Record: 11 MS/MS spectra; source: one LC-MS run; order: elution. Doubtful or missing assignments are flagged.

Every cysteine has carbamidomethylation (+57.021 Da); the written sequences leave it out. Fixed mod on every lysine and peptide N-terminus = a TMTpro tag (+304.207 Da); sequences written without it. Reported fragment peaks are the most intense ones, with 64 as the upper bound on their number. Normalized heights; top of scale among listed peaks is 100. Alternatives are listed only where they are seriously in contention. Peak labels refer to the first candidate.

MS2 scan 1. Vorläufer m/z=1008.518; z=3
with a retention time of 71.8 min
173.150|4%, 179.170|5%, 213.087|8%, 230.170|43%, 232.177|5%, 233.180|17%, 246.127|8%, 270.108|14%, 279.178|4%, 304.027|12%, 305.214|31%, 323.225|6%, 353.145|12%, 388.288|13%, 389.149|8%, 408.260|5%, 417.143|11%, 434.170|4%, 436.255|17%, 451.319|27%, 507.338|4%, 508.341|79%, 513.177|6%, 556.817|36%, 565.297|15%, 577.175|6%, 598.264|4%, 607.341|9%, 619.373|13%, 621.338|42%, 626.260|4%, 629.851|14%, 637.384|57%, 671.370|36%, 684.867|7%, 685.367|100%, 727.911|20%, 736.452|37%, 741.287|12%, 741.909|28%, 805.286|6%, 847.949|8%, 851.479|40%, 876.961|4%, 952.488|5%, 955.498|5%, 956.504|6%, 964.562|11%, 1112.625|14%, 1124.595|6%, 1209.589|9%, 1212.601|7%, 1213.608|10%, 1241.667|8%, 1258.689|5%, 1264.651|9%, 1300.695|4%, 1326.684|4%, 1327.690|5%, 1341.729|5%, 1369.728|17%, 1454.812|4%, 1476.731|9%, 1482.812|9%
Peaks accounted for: 451.319: y1, 508.341: y2, 637.384: y3, 736.452: y4, 851.479: y5, 964.562: y6, 1124.595: y7, 436.255: b1, 565.297: b2, 1112.625: b4, 556.817: b4^2+, 1241.667: b5, 621.338: b5^2+, 1369.728: b6, 685.367: b6^2+, 1482.812: b7, 741.909: b7^2+, 847.949: b9^2+, 619.373: y3-H2O, 1264.651: y9-CH4SO, 1476.731: y11-CH4SO, 408.260: a1, 1341.729: a6, 1454.812: a7, 213.087: int(PD), 270.108: int(PDG), 389.149: int(CID), 417.143: int(PDGM(+15.99)), 577.175: int(PDGM(+15.99)C), 305.214: whole tag
Match: MEKDEQIPDGM(+15.99)CIDVEGK at M+1 - secure
Modifications: oxidation on M11; Molecular formula: C109[13C]21H215N25[15N]6O43S3; Cleavages seen: 14 of 17; Protein match: Regucalcin (Rgn, Q03336); Protein positions: 196-213; Residues the ladder does not order: K3-D4, P8-D9, G10-M11

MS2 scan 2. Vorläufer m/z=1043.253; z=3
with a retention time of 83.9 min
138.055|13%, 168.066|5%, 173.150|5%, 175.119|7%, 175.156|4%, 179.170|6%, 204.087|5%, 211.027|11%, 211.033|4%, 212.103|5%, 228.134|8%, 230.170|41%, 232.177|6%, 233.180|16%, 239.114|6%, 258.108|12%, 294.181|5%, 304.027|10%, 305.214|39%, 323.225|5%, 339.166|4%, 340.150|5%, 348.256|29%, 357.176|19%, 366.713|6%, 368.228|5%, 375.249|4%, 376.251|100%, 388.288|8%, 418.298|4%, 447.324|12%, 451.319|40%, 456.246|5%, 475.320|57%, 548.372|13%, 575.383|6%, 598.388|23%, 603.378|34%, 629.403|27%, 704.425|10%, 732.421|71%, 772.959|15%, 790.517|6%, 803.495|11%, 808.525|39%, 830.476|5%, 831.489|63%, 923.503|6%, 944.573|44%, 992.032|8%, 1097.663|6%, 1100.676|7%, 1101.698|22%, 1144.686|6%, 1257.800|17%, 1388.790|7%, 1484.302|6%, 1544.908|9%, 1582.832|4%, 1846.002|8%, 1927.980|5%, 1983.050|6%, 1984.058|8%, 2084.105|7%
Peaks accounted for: 451.319: y1, 598.388: y2, 808.525: y4, 1101.698: y7, 1257.800: y8, 629.403: y8^2+, 1544.908: y11, 772.959: y11^2+, 830.476: y12^2+, 1846.002: y14, 923.503: y14^2+, 1983.050: y15, 992.032: y15^2+, 2084.105: y16, 376.251: b1, 475.320: b2, 603.378: b3, 732.421: b4, 831.489: b5, 944.573: b6, 1144.686: b8, 1582.832: b12, 790.517: y4-H2O, 348.256: a1, 447.324: a2, 575.383: a3, 704.425: a4, 803.495: a5, 228.134: int(VQ), 239.114: int(TH), 258.108: int(QE), 294.181: int(PPV), 339.166: int(VQE-H2O), 357.176: int(VQE), 456.246: int(VQEV), 305.214: whole tag, 1984.058: y15 M+1
Match: AVQEVLVTHGEDTADRPPVPIFK at M+1 - secure
Modifications: only the fixed ones; Molecular formula: C129[13C]14H230N32[15N]4O41; Cleavages seen: 16 of 22; Residues the ladder does not order: G10-E11, T13-D15, P17-V19, P20-I21

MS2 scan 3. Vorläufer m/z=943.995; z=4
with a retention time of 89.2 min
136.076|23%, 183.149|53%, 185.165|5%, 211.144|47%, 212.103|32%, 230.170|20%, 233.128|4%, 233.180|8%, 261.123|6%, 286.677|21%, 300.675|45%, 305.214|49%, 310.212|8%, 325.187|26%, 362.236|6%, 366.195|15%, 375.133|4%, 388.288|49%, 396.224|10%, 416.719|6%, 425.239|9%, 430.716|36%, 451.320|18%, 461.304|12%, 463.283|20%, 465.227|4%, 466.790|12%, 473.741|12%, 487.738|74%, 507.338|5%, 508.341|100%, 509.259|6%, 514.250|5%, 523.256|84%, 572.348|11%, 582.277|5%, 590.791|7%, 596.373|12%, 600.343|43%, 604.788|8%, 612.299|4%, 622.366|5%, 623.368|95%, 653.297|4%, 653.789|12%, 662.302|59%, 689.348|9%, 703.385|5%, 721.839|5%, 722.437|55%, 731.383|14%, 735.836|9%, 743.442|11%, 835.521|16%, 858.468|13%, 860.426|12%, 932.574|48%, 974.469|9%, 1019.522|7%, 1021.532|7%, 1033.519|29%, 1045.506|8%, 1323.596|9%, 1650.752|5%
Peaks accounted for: 451.320: y1, 508.341: y2, 623.368: y3, 722.437: y4, 835.521: y5, 932.574: y6, 466.790: y6^2+, 362.236: b1, 463.283: b2, 600.343: b3, 300.675: b3^2+, 731.383: b4, 366.195: b4^2+, 860.426: b5, 430.716: b5^2+, 974.469: b6, 487.738: b6^2+, 1045.506: b7, 523.256: b7^2+, 604.788: b8^2+, 1323.596: b9, 662.302: b9^2+, 735.836: b10^2+, 1033.519: b12^2+, 689.348: b12^3+, 514.250: b7-H2O^2+, 653.297: b9-H2O^2+, 653.789: b9-NH3^2+, 572.348: a3, 703.385: a4, 183.149: int(PL-CO), 211.144: int(PL), 212.103: int(PN), 233.128: int(YP-CO), 261.123: int(YP), 310.212: int(PLV), 325.187: int(PNL), 375.133: int(MEN), 396.224: int(PNLA), 425.239: int(PLVD), 596.373: int(YK), 612.299: int(PNLASE), 743.442: int(FYK), 858.468: int(DFYK), 136.076: imm. Y, 305.214: whole tag
Match: GTHMENAYDFYKPNLASEYPLVDGK at M+1 - secure
Modifications: only the fixed ones; Molecular formula: C153[13C]21H262N34[15N]6O50S; Cleavages seen: 17 of 24; Protein match: Hydroxymethylglutaryl-CoA synthase, mitochondrial (Hmgcs2, P22791); Protein positions: 232-256; Residues the ladder does not order: Y11-K12, P13-Y19

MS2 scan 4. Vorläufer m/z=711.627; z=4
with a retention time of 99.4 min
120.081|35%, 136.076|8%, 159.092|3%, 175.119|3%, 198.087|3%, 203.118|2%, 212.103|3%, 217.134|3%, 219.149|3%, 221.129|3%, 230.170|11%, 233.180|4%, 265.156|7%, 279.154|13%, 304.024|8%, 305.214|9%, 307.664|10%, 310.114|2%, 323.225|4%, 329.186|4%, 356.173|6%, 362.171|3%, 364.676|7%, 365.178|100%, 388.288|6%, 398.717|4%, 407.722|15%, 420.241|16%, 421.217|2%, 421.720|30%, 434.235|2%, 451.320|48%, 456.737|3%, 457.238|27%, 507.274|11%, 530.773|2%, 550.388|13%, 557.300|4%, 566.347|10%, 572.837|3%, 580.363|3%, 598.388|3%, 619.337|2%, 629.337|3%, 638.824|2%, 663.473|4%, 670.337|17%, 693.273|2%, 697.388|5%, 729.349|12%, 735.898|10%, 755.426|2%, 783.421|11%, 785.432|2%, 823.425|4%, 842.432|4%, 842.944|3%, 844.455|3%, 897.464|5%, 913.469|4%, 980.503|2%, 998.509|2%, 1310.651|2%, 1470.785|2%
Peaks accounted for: 451.320: y1, 550.388: y2, 663.473: y3, 1470.785: y10, 735.898: y10^2+, 785.432: y11^2+, 842.944: y12^2+, 420.241: b1, 557.300: b2, 279.154: b2^2+, 307.664: b3^2+, 729.349: b4, 365.178: b4^2+, 842.432: b5, 421.720: b5^2+, 913.469: b6, 457.238: b6^2+, 530.773: b7^2+, 356.173: b4-H2O^2+, 212.103: int(PN), 310.114: int(HGD), 362.171: int(FVD), 120.081: imm. F, 305.214: whole tag
Match: DHGDLAFVDVPNDSPFQIVK, carrying a sodium ion in place of a proton (+21.982 Da) at an undetermined site - probable
Protein match: Arginase-1 (Arg1, P07824); Protein positions: 49-68

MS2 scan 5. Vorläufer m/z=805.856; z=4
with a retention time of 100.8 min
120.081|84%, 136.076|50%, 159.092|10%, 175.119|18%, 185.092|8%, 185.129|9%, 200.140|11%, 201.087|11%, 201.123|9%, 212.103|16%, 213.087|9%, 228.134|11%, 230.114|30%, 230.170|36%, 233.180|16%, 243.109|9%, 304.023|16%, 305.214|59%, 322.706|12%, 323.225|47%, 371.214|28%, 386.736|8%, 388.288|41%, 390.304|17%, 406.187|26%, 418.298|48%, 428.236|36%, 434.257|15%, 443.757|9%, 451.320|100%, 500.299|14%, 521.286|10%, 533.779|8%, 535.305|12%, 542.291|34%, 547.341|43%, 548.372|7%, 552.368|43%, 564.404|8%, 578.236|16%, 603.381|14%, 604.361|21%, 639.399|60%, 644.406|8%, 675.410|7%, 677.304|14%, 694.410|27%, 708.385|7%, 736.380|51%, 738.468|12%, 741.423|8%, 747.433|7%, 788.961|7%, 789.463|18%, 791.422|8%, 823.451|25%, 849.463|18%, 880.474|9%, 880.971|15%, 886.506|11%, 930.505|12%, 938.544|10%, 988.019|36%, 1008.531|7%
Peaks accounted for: 175.119: y1, 406.187: y3, 578.236: y5, 677.304: y6, 434.257: b1, 535.305: b2, 736.380: b4, 849.463: b5, 708.385: a4, 120.081: imm. F, 136.076: imm. Y, 305.214: whole tag
Match: ETSNIYDGSAFCADM(+15.99)AVQN(+0.98)FVGDACR at M+1 - uncertain / ETSNIYDGSAFCADM(+15.99)AVQ(+0.98)NFVGDACR at M+1 - outside chance

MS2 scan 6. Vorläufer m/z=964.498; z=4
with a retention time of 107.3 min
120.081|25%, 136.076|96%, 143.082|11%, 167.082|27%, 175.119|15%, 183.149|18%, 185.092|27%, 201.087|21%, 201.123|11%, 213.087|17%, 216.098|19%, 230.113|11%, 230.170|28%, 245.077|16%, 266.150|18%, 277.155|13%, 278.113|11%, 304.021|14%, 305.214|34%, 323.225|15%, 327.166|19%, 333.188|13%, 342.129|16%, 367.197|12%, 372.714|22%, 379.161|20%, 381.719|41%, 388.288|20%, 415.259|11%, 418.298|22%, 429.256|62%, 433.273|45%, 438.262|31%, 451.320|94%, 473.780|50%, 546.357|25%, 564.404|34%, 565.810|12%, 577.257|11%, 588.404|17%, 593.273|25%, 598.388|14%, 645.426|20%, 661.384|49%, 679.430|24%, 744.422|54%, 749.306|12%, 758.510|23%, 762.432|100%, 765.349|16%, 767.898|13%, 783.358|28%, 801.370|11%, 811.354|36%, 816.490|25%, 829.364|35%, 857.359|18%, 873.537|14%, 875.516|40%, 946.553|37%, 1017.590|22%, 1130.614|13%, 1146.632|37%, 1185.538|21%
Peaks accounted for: 451.320: y1, 564.404: y2, 679.430: y3, 816.490: y4, 1130.614: y7, 565.810: y7^2+, 433.273: b1, 546.357: b2, 661.384: b3, 762.432: b4, 875.516: b5, 946.553: b6, 1017.590: b7, 1146.632: b8, 744.422: b4-H2O, 143.082: int(AA), 167.082: int(PS-H2O), 185.092: int(PS), 201.087: int(AE), 201.123: int(VT), 216.098: int(TN), 277.155: int(YL), 278.113: int(NY), 379.161: int(TNY), 136.076: imm. Y, 305.214: whole tag
Match: QIDTLAAEYPSVTNYLYVTYN(+0.98)GQEHDIK - favoured / QIDTLAAEYPSVTN(+0.98)YLYVTYNGQEHDIK - outside chance / QIDTLAAEYPSVTNYLYVTYNGQEHDIK at M+1 - outside chance
Protein match: Carbamoyl-phosphate synthase [ammonia], mitochondrial (Cps1, P07756); Protein positions: 943-970

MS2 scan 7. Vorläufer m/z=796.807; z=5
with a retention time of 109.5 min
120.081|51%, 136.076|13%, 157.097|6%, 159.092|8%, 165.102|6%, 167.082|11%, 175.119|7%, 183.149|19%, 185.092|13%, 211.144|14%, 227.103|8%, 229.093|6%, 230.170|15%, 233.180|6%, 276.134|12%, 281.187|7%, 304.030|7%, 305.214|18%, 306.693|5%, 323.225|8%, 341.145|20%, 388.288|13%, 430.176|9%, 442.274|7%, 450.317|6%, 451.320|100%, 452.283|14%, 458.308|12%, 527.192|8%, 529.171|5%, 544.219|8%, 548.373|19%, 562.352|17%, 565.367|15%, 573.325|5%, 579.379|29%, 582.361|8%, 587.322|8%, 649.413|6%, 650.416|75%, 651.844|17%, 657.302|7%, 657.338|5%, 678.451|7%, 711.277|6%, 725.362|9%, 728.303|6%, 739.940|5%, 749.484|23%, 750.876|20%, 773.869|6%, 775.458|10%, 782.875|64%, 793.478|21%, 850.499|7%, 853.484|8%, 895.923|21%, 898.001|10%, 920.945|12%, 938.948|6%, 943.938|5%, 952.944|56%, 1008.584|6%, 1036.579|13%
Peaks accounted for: 451.320: y1, 579.379: y2, 650.416: y3, 749.484: y4, 452.283: b1, 565.367: b2, 678.451: b3, 793.478: b4, 850.499: b5, 1036.579: b6, 587.322: b7^2+, 651.844: b8^2+, 725.362: b9^2+, 782.875: b10^2+, 895.923: b12^2+, 952.944: b13^2+, 562.352: y2-NH3, 773.869: b10-H2O^2+, 943.938: b13-H2O^2+, 1008.584: a6, 157.097: int(PS-CO), 167.082: int(PS-H2O), 183.149: int(PL-CO), 185.092: int(PS), 211.144: int(PL), 227.103: int(PE), 229.093: int(NN), 276.134: int(FQ), 341.145: int(PEN), 430.176: int(PSMN), 529.171: int(HEM(+15.99)D), 544.219: int(PSMNN), 657.302: int(PSMNNL), 120.081: imm. F, 159.092: imm. W, 305.214: whole tag
Match: FILDGWHEM(+15.99)DPENPLFQPSPSMNNLVAQK at M+1 - probable
Modifications: oxidation on M9; Molecular formula: C167[13C]14H274N40[15N]4O52S2; Cleavages seen: 16 of 28; Residues the ladder does not order: P11-E12, P14-L25

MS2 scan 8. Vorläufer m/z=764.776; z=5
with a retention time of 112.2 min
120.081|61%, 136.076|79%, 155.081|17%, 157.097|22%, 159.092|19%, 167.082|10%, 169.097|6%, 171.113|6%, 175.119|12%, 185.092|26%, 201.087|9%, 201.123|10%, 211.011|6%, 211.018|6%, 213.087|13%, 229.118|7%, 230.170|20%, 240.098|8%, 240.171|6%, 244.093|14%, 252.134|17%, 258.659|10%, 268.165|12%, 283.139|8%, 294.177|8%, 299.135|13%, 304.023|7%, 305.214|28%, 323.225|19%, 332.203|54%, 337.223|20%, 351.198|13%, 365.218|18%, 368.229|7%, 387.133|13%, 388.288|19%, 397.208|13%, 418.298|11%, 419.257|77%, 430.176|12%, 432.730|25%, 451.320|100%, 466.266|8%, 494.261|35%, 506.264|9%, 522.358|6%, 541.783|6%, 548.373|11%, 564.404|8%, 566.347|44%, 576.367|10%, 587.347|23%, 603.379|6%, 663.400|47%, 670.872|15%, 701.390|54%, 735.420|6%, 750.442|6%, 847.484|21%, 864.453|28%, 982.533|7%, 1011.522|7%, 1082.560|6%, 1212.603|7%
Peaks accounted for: 451.320: y1, 566.347: y2, 663.400: y3, 332.203: y3^2+, 847.484: y5, 670.872: y10^2+, 419.257: b1, 587.347: b3, 701.390: b4, 864.453: b5, 1011.522: b6, 1082.560: b7, 155.081: int(PG), 157.097: int(PS-CO), 167.082: int(PS-H2O), 169.097: int(PA), 171.113: int(GI), 185.092: int(PS), 201.087: int(AE), 201.123: int(EV-CO), 213.087: int(DP), 229.118: int(EV), 252.134: int(PPG), 268.165: int(PGI), 283.139: int(PAN), 299.135: int(PSN), 365.218: int(PPGI), 397.208: int(PGIE), 494.261: int(PPGIE), 120.081: imm. F, 136.076: imm. Y, 305.214: whole tag
Match: NPANYFAEVEQMAFDPSNM(+15.99)PPGIEPSPDK at M+3 - uncertain / NPANYFAEVEQM(+15.99)AFDPSNMPPGIEPSPDK at M+3 - outside chance
Protein match: Catalase (Cat, P04762); Protein positions: 321-349

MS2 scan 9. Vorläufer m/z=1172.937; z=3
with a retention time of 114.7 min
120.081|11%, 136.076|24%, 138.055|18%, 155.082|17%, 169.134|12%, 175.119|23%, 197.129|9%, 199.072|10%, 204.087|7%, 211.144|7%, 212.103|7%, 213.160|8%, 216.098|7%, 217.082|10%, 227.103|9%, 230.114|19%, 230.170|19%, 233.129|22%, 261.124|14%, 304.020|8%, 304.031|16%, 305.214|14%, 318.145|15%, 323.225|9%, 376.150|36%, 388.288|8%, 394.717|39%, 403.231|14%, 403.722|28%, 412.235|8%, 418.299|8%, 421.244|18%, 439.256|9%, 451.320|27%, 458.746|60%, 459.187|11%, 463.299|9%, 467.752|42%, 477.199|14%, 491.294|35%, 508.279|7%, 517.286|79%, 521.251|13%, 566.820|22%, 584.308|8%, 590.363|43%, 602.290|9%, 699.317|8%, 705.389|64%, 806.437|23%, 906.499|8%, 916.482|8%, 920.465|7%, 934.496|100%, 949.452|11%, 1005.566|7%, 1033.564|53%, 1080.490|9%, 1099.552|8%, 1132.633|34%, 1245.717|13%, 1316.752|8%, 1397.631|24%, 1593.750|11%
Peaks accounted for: 175.119: y1, 521.251: y4, 949.452: y8, 1080.490: y9, 1397.631: y12, 699.317: y12^2+, 1593.750: y14, 491.294: b1, 590.363: b2, 705.389: b3, 806.437: b4, 934.496: b5, 1033.564: b6, 1132.633: b7, 1245.717: b8, 1316.752: b9, 916.482: b5-H2O, 463.299: a1, 906.499: a5, 1005.566: a6, 155.082: int(PG), 169.134: int(PV-CO), 197.129: int(PV), 199.072: int(DT-H2O), 212.103: int(TQ-H2O), 213.160: int(VL), 216.098: int(NT), 217.082: int(DT), 230.114: int(TQ), 318.145: int(PGY), 477.199: int(YDTP), 136.076: imm. Y, 305.214: whole tag
Match: WVDTQVVLALP(+15.99)YDTPVPGYMNNTVNTMR at M+2 - favoured / WVDTQVVLALPYDTP(+15.99)VPGYMNNTVNTMR at M+2 - outside chance
Protein match: Glycogen phosphorylase, liver form (Pygl, P09811); Protein positions: 216-243

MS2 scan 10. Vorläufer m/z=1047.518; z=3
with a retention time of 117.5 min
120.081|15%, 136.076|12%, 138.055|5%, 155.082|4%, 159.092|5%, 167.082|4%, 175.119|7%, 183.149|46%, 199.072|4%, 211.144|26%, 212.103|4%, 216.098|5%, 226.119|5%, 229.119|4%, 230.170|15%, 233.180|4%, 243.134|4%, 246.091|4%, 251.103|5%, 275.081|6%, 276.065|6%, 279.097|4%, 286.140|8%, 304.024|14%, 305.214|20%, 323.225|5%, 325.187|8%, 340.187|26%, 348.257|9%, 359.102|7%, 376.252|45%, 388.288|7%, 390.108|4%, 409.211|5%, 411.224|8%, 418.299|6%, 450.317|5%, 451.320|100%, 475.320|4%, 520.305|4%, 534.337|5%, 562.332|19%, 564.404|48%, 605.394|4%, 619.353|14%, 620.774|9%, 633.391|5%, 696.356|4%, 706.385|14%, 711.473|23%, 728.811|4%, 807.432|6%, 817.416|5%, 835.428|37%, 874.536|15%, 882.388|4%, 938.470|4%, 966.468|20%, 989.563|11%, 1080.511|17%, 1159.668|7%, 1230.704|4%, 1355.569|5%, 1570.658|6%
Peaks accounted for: 451.320: y1, 564.404: y2, 711.473: y3, 874.536: y4, 989.563: y5, 1159.668: y7, 1230.704: y8, 376.252: b1, 562.332: b2, 619.353: b3, 706.385: b4, 835.428: b5, 966.468: b6, 1080.511: b7, 1355.569: b9, 1570.658: b11, 817.416: b5-H2O, 348.257: a1, 534.337: a2, 807.432: a5, 938.470: a6, 183.149: int(PL-CO), 211.144: int(PL), 212.103: int(NP), 216.098: int(TN), 229.119: int(LD), 243.134: int(LE), 246.091: int(MN), 251.103: int(DY-CO), 275.081: int(NC), 276.065: int(CD), 279.097: int(DY), 286.140: int(GLD), 325.187: int(NPL), 340.187: int(PLE), 390.108: int(NCD), 411.224: int(PLEA), 120.081: imm. F, 136.076: imm. Y, 159.092: imm. W, 305.214: whole tag
Match: AWGSEMNCDTNPLEAGLDYFIK at M+1 - secure
Modifications: only the fixed ones; Molecular formula: C127[13C]14H213N29[15N]4O43S2; Cleavages seen: 16 of 21; Protein match: Dimethylglycine dehydrogenase, mitochondrial (Dmgdh, Q63342); Protein positions: 719-740; Residues the ladder does not order: C8-D9, T10-N11, P12-E14, G16-L17

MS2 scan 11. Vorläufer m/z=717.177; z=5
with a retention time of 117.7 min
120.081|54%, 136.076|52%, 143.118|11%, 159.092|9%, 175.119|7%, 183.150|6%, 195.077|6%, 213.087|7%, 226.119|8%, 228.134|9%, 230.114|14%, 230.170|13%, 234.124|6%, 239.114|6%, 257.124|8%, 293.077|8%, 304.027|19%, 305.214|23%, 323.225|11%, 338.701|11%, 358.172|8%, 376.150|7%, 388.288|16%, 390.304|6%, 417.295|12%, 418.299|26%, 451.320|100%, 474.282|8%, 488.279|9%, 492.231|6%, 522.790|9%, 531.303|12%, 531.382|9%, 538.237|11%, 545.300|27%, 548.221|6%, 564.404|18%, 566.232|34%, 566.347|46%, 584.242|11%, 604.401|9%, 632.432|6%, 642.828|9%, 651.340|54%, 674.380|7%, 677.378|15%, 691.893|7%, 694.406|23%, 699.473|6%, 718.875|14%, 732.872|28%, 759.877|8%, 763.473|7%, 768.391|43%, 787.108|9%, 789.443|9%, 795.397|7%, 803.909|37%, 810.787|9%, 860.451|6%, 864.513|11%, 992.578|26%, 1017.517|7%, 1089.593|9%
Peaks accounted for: 451.320: y1, 566.347: y2, 694.406: y3, 864.513: y5, 418.299: b1, 531.382: b2, 632.432: b3, 763.473: b4, 677.378: y3-NH3, 338.701: y3-H2O^2+, 1089.593: b7-CH4SO, 390.304: a1, 358.172: int(TQQ), 376.150: int(PDY), 120.081: imm. F, 136.076: imm. Y, 305.214: whole tag
Match: LLTMEM(+15.99)NPDYAAITQQMLNFAGLQDK at M+1 - uncertain / LLTMEMNPDYAAITQQM(+15.99)LNFAGLQDK at M+1 - outside chance / LLTM(+15.99)EMNPDYAAITQQMLNFAGLQDK at M+1 - outside chance

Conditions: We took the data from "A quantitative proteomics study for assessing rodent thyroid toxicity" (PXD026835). This one is from Rattus norvegicus. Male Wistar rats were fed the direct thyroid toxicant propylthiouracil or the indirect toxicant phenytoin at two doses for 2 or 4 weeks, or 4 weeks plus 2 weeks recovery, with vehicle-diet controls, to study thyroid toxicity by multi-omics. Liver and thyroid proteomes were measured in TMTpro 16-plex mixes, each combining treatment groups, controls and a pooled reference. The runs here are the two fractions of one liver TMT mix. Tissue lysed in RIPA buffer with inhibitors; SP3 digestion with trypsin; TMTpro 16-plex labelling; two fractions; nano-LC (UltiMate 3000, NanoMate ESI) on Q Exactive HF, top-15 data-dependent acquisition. Recorded for this sample: strain: Wistar (RjHan:WI), male; material: liver; fraction: 2. Proteins were digested with trypsin. Mass spectrometer Q Exactive HF, fragmentation HCD.